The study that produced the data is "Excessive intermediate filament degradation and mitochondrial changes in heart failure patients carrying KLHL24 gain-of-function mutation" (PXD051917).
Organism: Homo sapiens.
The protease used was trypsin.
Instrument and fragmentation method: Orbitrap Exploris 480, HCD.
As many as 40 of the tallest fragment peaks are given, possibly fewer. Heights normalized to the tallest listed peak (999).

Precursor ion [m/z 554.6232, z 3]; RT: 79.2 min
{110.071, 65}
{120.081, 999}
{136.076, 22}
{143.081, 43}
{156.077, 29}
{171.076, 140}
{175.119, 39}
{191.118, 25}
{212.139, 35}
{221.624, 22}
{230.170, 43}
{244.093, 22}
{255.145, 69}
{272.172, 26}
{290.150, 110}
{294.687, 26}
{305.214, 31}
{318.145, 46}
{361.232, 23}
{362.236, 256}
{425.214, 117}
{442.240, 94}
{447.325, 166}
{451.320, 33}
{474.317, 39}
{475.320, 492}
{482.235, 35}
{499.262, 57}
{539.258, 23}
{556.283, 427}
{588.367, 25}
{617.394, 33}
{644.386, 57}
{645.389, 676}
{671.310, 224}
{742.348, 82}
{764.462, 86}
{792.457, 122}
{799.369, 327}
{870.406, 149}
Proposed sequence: [+304.2071]-GIP[+15.9949]GFAGADGGP[+15.9949]GPR (confidence 75%) / something unlisted (confidence 25%)
Peak labels: immonium F = 120.081 | int. P[+15.9949]G-CO = 143.081 | int. P[+15.9949]G = 171.076 | y1 = 175.119 | y4++ = 221.624 | int. GAD = 244.093 | y2-NH3 = 255.145 | y2 = 272.172 | tag ion = 305.214 | int. P[+15.9949]GF = 318.145 | b1 = 362.236 | y4-NH3 = 425.214 | y4 = 442.240 | a2 = 447.325 | b2 = 475.320 | y5-NH3 = 482.235 | y5 = 499.262 | y6-NH3 = 539.258 | y6 = 556.283 | b3 = 588.367 | a4 = 617.394 | b4 = 645.389 | y7 = 671.310 | y8 = 742.348 | a5 = 764.462 | b5 = 792.457 | y9 = 799.369 | y10 = 870.406